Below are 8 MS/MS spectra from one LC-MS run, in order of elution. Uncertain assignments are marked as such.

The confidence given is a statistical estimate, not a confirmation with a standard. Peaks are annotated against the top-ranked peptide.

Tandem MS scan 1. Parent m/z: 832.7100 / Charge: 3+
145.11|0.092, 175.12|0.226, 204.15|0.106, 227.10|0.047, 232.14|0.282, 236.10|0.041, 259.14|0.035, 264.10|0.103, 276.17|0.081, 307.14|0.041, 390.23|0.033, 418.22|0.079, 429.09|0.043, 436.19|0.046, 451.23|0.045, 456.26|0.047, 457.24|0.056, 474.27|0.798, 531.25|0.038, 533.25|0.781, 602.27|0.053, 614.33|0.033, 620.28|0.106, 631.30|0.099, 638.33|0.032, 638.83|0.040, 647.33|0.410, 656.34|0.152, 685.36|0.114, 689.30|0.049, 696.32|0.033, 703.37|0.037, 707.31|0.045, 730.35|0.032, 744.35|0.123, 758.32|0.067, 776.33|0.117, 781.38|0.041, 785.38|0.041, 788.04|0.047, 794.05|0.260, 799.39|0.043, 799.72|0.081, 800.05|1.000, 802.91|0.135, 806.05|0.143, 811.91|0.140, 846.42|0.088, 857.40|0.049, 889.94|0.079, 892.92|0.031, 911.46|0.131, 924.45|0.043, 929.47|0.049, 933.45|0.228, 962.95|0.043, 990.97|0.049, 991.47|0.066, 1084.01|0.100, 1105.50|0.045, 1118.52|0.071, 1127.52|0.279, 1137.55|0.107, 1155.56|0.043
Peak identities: 175.12 [y1 +R], 276.17 [y2 +T], 474.27 [y4 +PT], 696.32 [y12++], 232.14 [b1 +[iTRAQ4plex]-S], 418.22 [b2 +W], 533.25 [b3 +D], 620.28 [b4 +S], 707.31 [b5 +S], 1105.50 [b9], 631.30 [b10++ +R], 744.35 [b12++ +PE], 857.40 [b14++ +PE], 892.92 [b15++ +A], 259.14 [y2-NH3], 457.24 [y4-NH3], 614.33 [y6-H3PO4], 685.36 [y7-H3PO4], 911.46 [y9-H3PO4], 1137.55 [y11-H3PO4], 647.33 [y12-H3PO4++], 802.91 [y15-H3PO4++], 846.42 [y16-H3PO4++], 889.94 [y17-H3PO4++], 933.45 [y18-H3PO4++], 990.97 [y19-H3PO4++], 1084.01 [y20-H3PO4++], 602.27 [b4-H2O], 689.30 [b5-H2O], 776.33 [b6-H2O], 962.95 [b17-H3PO4++], 204.15 [a1], 390.23 [a2], 800.05 [precursor-H3PO4+++], 227.10 [PE internal], 145.11 [cleaved tag], 991.47 [y19-H3PO4++ isotope]
Peptide candidates:
- [iTRAQ4plex]-SWDSSSPVDRPEPEAAS[Phospho]PTTR [99%]
Theoretical neutral mass: 2495.1088 Da
Share of listed intensity explained: 74%
Source protein: Zinc finger C3HC-type protein 1 (ZC3HC1, Q86WB0)
Position in protein: 354-374

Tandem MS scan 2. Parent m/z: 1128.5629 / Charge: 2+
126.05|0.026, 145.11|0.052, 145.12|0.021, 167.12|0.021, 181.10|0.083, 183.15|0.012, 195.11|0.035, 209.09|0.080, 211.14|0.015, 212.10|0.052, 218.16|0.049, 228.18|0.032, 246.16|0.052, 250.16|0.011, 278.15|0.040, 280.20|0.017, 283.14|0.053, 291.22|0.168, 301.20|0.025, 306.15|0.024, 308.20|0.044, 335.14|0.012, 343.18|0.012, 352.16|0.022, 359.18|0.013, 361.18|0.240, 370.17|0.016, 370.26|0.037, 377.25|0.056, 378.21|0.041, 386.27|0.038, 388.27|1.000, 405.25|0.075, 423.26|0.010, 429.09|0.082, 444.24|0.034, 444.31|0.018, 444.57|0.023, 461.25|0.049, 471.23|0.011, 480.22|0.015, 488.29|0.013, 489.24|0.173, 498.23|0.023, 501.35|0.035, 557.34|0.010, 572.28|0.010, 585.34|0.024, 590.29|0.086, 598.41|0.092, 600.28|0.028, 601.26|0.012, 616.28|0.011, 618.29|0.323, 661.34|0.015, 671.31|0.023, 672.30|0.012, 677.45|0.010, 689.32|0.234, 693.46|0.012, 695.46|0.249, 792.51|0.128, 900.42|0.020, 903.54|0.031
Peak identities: 291.22 [y1 +K[iTRAQ4plex]], 388.27 [y2 +P], 501.35 [y3 +L], 598.41 [y4 +P], 695.46 [y5 +P], 792.51 [y6 +P], 246.16 [b1 +[iTRAQ4plex]-T], 361.18 [b2 +D], 489.24 [b3 +Q], 618.29 [b4 +E], 689.32 [b5 +A], 900.42 [b7 +PN], 370.26 [y2-H2O], 343.18 [b2-H2O], 471.23 [b3-H2O], 600.28 [b4-H2O], 601.26 [b4-NH3], 671.31 [b5-H2O], 672.30 [b5-NH3], 218.16 [a1], 461.25 [a3], 590.29 [a4], 661.34 [a5], 167.12 [PP-CO internal], 183.15 [PL-CO internal], 195.11 [PP internal], 211.14 [PL internal], 212.10 [PN internal], 283.14 [APN internal], 308.20 [PPL internal], 370.17 [PNAS internal], 405.25 [PPPL internal], 498.23 [PNASQ internal], 145.11 [cleaved tag]
Peptide candidates:
- [iTRAQ4plex]-TDQEAPNASQPT[Phospho]PPPLPK[iTRAQ4plex] [75%]
- [iTRAQ4plex]-TDQEAPNAS[Phospho]QPTPPPLPK[iTRAQ4plex] [20%]
Source protein: Inactive tyrosine-protein kinase PEAK1 (PEAK1, Q9H792)
Position in protein: 1140-1157

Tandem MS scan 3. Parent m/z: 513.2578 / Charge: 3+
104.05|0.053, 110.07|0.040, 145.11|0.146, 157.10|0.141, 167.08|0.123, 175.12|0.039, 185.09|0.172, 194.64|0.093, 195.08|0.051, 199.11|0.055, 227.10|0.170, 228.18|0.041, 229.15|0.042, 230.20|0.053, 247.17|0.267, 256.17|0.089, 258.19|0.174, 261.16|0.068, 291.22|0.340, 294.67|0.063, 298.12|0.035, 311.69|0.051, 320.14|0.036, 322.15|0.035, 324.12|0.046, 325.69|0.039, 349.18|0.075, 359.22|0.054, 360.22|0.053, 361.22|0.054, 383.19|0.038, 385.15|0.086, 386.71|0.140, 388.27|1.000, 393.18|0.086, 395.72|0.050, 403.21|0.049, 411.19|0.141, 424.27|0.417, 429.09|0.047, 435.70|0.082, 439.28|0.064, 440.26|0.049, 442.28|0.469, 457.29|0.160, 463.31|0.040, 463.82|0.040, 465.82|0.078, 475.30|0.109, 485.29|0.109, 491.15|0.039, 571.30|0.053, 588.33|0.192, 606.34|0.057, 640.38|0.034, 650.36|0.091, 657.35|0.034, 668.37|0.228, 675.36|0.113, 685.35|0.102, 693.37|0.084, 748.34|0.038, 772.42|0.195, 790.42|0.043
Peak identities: 291.22 [y1 +K[iTRAQ4plex]], 388.27 [y2 +P], 194.64 [y2++], 435.70 [y6++], 258.19 [b1 +[iTRAQ4plex]-L], 442.28 [b3 +PS], 668.37 [b5 +PE], 457.29 [y3-H3PO4], 229.15 [y3-H3PO4++], 588.33 [y4-H3PO4], 294.67 [y4-H3PO4++], 675.36 [y5-H3PO4], 772.42 [y6-H3PO4], 386.71 [y6-H3PO4++], 424.27 [b3-H2O], 650.36 [b5-H2O], 230.20 [a1], 640.38 [a5], 157.10 [PS-CO internal], 167.08 [PS-H2O internal], 185.09 [PS internal], 199.11 [PE-CO internal], 227.10 [PE internal], 411.19 [PSPE internal], 104.05 [M immonium], 145.11 [cleaved tag]
Peptide candidates:
- [iTRAQ4plex]-LPSPEPSMS[Phospho]PK[iTRAQ4plex] [70%]
- [iTRAQ4plex]-LPSPEPS[Phospho]MSPK[iTRAQ4plex] [15%]
- [iTRAQ4plex]-LPS[Phospho]PEPSMSPK[iTRAQ4plex] [10%]
Source protein: Centriolar coiled-coil protein of 110 kDa (CCP110, O43303)
Position in protein: 364-374

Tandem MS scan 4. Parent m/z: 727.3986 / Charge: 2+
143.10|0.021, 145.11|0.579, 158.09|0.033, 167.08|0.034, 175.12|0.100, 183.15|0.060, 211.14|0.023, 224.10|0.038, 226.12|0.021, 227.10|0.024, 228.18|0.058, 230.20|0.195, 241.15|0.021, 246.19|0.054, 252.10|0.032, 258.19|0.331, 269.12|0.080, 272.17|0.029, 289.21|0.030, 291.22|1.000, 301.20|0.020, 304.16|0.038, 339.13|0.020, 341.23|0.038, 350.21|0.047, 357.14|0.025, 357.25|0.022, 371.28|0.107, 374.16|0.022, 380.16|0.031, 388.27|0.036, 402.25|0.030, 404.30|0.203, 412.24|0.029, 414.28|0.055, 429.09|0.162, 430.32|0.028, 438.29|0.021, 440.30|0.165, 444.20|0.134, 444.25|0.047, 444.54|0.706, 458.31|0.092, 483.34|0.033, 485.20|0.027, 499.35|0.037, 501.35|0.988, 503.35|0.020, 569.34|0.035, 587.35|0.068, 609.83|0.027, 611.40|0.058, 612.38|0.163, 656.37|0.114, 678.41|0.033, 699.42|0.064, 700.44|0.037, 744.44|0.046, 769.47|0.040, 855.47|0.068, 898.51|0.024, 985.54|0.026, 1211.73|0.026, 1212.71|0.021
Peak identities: 291.22 [y1 +K[iTRAQ4plex]], 404.30 [y2 +L], 501.35 [y3 +P], 258.19 [b1 +[iTRAQ4plex]-L], 371.28 [b2 +L], 458.31 [b3 +S], 587.35 [b4 +E], 483.34 [y3-H2O], 611.40 [y4-H2O], 612.38 [y4-NH3], 769.47 [y6-H3PO4], 898.51 [y7-H3PO4], 985.54 [y8-H3PO4], 440.30 [b3-H2O], 569.34 [b4-H2O], 656.37 [b5-H3PO4], 855.47 [b7-H3PO4], 230.20 [a1], 430.32 [a3], 678.41 [precursor-H3PO4++], 183.15 [PL-CO internal], 211.14 [PL internal], 226.12 [QP internal], 145.11 [cleaved tag]
Peptide candidates:
- [iTRAQ4plex]-LLSES[Phospho]AQPLK[iTRAQ4plex] [98%]
Theoretical neutral mass: 1452.7833 Da
Share of listed intensity explained: 66%
Source protein: Thioredoxin-related transmembrane protein 1 (TMX1, Q9H3N1)
Position in protein: 224-233

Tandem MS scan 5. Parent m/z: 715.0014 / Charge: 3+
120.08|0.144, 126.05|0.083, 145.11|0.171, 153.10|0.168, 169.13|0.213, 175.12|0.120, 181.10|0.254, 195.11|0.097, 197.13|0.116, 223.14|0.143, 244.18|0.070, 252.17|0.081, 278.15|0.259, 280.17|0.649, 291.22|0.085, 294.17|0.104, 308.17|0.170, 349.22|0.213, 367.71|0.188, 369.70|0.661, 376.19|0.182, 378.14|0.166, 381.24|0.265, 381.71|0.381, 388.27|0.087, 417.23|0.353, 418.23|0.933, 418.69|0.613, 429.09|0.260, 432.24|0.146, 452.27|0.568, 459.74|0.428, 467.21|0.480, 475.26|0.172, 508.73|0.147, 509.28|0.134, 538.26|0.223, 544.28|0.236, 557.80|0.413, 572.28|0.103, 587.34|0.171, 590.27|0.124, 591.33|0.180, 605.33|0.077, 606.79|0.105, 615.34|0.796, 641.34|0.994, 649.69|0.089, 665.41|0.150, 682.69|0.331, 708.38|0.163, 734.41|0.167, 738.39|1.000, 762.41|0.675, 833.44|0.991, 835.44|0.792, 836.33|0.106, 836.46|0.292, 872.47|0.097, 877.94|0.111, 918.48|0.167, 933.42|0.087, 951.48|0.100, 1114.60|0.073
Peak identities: 175.12 [y1 +R], 376.19 [y4 +GGS], 475.26 [y5 +V], 418.69 [y8++ +PPS[Phospho]], 933.42 [y9 +P], 467.21 [y9++], 244.18 [b1 +[iTRAQ4plex]-V], 381.24 [b2 +H], 452.27 [b3 +A], 615.34 [b4 +Y], 308.17 [b4++], 762.41 [b5 +F], 381.71 [b5++], 833.44 [b6 +A], 417.23 [b6++], 544.28 [y6-H3PO4], 641.34 [y7-H3PO4], 738.39 [y8-H3PO4], 369.70 [y8-H3PO4++], 835.44 [y9-H3PO4], 418.23 [y9-H3PO4++], 508.73 [y10-H3PO4++], 606.79 [y12-H3PO4++], 605.33 [b10-H3PO4++], 587.34 [a4], 734.41 [a5], 169.13 [PV-CO internal], 195.11 [PP internal], 197.13 [PV internal], 378.14 [PVT[Phospho] internal], 120.08 [F immonium], 145.11 [cleaved tag], 836.46 [y9-H3PO4 isotope]
Peptide candidates:
- [iTRAQ4plex]-VHAYFAPVT[Phospho]PPPS[Phospho]VGGSR [98%]
Theoretical neutral mass: 2141.9822 Da
Share of listed intensity explained: 68%
Source protein: F-box/LRR-repeat protein 20 (FBXL20, Q96IG2)
Position in protein: 409-426

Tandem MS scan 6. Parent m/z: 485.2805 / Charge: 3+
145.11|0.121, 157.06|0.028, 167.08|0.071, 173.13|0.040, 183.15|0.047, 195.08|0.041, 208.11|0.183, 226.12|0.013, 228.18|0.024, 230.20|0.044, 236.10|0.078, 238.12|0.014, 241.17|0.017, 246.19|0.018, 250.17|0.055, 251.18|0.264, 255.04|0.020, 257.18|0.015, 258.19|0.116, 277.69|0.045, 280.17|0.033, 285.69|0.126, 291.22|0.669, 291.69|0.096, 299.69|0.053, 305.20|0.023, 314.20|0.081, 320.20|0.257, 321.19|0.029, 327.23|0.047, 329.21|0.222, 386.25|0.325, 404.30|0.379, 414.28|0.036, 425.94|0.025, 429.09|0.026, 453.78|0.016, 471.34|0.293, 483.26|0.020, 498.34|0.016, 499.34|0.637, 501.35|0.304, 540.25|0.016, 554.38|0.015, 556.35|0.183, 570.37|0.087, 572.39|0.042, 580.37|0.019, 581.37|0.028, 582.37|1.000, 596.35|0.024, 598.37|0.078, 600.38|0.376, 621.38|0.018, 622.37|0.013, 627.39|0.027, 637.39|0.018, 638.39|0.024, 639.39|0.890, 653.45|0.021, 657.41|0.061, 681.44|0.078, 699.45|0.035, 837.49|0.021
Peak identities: 291.22 [y1 +K[iTRAQ4plex]], 404.30 [y2 +L], 501.35 [y3 +P], 251.18 [y3++], 258.19 [b1 +[iTRAQ4plex]-L], 386.25 [b3 +AG], 499.34 [b4 +L], 600.38 [b5 +T], 699.45 [b6 +V], 570.37 [y4-H3PO4], 285.69 [y4-H3PO4++], 657.41 [y5-H3PO4], 329.21 [y5-H3PO4++], 582.37 [b5-H2O], 681.44 [b6-H2O], 230.20 [a1], 471.34 [a4], 572.39 [a5], 255.04 [SS[Phospho] internal], 145.11 [cleaved tag]
Peptide candidates:
- [iTRAQ4plex]-LAGLTVSS[Phospho]PLK[iTRAQ4plex] [95%]
Theoretical neutral mass: 1452.8197 Da
Share of listed intensity explained: 65%
Source protein: Protein phosphatase Slingshot homolog 1 (SSH1, Q8WYL5)
Position in protein: 964-974

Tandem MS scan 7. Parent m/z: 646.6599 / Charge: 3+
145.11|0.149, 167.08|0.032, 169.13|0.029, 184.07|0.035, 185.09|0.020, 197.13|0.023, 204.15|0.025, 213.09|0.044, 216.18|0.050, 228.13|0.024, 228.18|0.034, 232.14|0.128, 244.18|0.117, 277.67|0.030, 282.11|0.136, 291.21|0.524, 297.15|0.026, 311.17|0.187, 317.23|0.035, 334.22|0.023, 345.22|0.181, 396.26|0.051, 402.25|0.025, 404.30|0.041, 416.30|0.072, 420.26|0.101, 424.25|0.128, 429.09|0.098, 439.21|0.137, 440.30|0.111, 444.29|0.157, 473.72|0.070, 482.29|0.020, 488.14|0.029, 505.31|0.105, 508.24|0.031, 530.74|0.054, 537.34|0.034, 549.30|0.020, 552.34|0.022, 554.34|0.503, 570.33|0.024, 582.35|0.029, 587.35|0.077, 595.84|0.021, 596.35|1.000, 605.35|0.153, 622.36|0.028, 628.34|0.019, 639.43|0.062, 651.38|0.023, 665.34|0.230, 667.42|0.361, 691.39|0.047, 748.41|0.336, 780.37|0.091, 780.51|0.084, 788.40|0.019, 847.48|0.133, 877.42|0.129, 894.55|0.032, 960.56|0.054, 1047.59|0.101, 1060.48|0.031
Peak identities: 291.21 [y1 +K[iTRAQ4plex]], 505.31 [y3 +DV], 665.34 [y4 +C[Carbamidomethyl]], 780.37 [y5 +D], 877.42 [y6 +P], 439.21 [y6++], 244.18 [b1 +[iTRAQ4plex]-V], 440.30 [b3 +PV], 554.34 [b4 +N], 667.42 [b5 +L], 780.51 [b6 +L], 894.55 [b7 +N], 473.72 [y7-H3PO4++], 1060.48 [y8-H3PO4], 530.74 [y8-H3PO4++], 216.18 [a1], 639.43 [a5], 311.17 [PVN internal], 424.25 [PVNL internal], 488.14 [PDC[Carbamidomethyl]D internal], 537.34 [PVNLL internal], 651.38 [PVNLLN internal], 145.11 [cleaved tag]
Peptide candidates:
- [iTRAQ4plex]-VPVNLLNS[Phospho]PDC[Carbamidomethyl]DVK[iTRAQ4plex] [99%]
Theoretical neutral mass: 1936.9573 Da
Share of listed intensity explained: 48%
Source protein: Dual specificity protein kinase TTK (TTK, P33981)
Position in protein: 274-287

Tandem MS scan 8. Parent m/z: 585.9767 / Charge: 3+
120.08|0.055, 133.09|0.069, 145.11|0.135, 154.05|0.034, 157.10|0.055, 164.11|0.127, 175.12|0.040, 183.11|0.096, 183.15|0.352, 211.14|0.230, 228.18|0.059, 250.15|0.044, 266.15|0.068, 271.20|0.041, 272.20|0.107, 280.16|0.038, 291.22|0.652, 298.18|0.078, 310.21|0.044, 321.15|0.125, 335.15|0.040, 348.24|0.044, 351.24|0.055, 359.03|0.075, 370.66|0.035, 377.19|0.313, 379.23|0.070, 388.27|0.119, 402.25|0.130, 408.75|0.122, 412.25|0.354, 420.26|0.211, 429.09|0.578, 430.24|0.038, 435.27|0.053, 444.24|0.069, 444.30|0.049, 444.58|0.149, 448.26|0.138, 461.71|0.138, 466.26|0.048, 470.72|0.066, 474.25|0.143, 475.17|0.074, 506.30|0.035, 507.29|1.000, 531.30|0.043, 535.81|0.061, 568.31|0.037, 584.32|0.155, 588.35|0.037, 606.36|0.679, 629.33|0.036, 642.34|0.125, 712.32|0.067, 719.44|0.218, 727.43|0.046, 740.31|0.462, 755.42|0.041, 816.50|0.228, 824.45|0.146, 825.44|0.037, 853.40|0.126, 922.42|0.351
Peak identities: 291.22 [y1 +K[iTRAQ4plex]], 420.26 [y2 +E], 507.29 [y3 +S], 606.36 [y4 +V], 719.44 [y5 +L], 816.50 [y6 +P], 408.75 [y6++], 475.17 [b2 +[iTRAQ4plex]-YS[Phospho]], 740.31 [b5 +PPA], 853.40 [b6 +I], 402.25 [y2-H2O], 588.35 [y4-H2O], 535.81 [y9-NH3++], 377.19 [b2-H3PO4], 474.25 [b3-H3PO4], 642.34 [b5-H3PO4], 755.42 [b6-H3PO4], 922.42 [b7-H2O], 712.32 [a5], 183.15 [PL-CO internal], 211.14 [PL internal], 266.15 [PPA internal], 280.16 [ISP-H2O internal], 298.18 [ISP internal], 310.21 [PLV internal], 379.23 [PPAI internal], 466.26 [PPAIS internal], 145.11 [cleaved tag]
Peptide candidates:
- [iTRAQ4plex]-YS[Phospho]PPAISPLVSEK[iTRAQ4plex] [99%]
Theoretical neutral mass: 1754.9099 Da
Share of listed intensity explained: 64%
Source protein: Ubiquitin carboxyl-terminal hydrolase 10 (USP10, Q14694)
Position in protein: 364-376

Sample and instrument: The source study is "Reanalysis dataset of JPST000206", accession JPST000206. In terms of species, the sample is from Homo sapiens. Quantitative phosphoproteomics comparing a metastatic clone of the colorectal cancer cell line HCT116 with its non-metastatic parent clone. The protease used was trypsin. Instrument | LTQ Orbitrap Velos.